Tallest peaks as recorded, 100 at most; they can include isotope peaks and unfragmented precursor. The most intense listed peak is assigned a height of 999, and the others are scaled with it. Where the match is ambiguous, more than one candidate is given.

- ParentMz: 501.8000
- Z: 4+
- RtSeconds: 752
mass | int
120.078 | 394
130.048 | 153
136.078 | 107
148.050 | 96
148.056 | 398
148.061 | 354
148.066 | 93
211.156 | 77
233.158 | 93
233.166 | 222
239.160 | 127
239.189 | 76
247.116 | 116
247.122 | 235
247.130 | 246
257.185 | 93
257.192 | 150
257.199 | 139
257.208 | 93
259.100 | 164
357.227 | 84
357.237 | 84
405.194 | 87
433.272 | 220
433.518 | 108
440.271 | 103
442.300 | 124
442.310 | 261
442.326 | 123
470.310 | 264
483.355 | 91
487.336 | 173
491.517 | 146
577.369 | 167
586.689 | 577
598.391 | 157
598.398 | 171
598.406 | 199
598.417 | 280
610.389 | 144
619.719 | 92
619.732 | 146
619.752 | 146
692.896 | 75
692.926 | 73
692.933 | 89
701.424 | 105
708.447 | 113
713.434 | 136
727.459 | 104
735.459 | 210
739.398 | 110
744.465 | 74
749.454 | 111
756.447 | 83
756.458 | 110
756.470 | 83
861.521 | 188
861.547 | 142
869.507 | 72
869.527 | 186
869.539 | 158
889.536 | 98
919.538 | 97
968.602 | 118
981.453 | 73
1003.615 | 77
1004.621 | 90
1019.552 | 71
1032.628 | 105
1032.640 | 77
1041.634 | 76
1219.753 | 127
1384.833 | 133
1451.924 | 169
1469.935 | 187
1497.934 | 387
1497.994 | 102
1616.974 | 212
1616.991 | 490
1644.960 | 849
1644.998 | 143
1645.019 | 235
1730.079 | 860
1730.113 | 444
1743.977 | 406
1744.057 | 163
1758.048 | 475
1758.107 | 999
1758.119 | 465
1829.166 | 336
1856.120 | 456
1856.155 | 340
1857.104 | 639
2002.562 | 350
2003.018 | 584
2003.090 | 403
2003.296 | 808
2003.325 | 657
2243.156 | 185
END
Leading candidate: RVTLKQYPRKNLFLVE
Reliability: very strong
PTMs: none | Chemical formula: C93H154N26O23 | Theoretical neutral mass: 2003.1680 Da | Precursor mass error: +1.4 ppm | Bonds covered: 9 of 15 | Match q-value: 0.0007 | Source protein: Immunoglobulin mu Fc receptor (FCMR, O60667) | Species: Homo sapiens | Observed mass: 2003.171 Da | Stretches of unproven order: R1-T3, Q6-Y7, P8-N11
Peak labels: b2-NH3^2 (120.08) | y1-H2O (130.05) | Imm-Y (136.08) | y1 (148.06) | b2-NH3 (239.16) | y2 (247.13) | b3 (357.23) | int(VTLK) (442.30) | a4 (442.31) | b4 (470.31) | b14^3 (586.69) | b5 (598.41) | b15^3 (619.72) | b11^2 (692.93) | b6-H2O (708.45) | b12^2 (749.45) | int(PRKNLF) (756.46) | b7 (889.54) | b8-H2O (968.60) | b11 (1384.83) | b12 (1497.93) | a13 (1616.97) | b13 (1644.96) | a14 (1730.08) | b14 (1758.05) | b15 (1857.10)

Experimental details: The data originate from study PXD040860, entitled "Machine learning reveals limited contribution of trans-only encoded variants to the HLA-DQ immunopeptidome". The sample is from Homo sapiens. HLA-DQ-bound peptides were purified with an HLA-DQ-specific antibody from 16 HLA-homozygous B lymphoblastoid cell lines covering 14 frequent HLA-DQ molecules. The data were used to train and evaluate a peptide presentation predictor and to test whether trans-only HLA-DQ alpha/beta variants contribute to the HLA-DQ immunopeptidome. Each cell line's eluate was fractionated by reversed-phase HPLC, and each fraction was run separately. Sample details: run type: fraction series; strain: IHW09060; material: HLA-homozygous B lymphoblastoid cells; medium: RPMI with 15% fetal bovine serum and sodium pyruvate; extract: HLA-DQ-bound peptides (SPVL3 antibody affinity eluate); fraction: RP-HPLC fraction 21. No enzymatic digestion preceded the measurement of these peptides. Data acquired on TripleTOF 5600.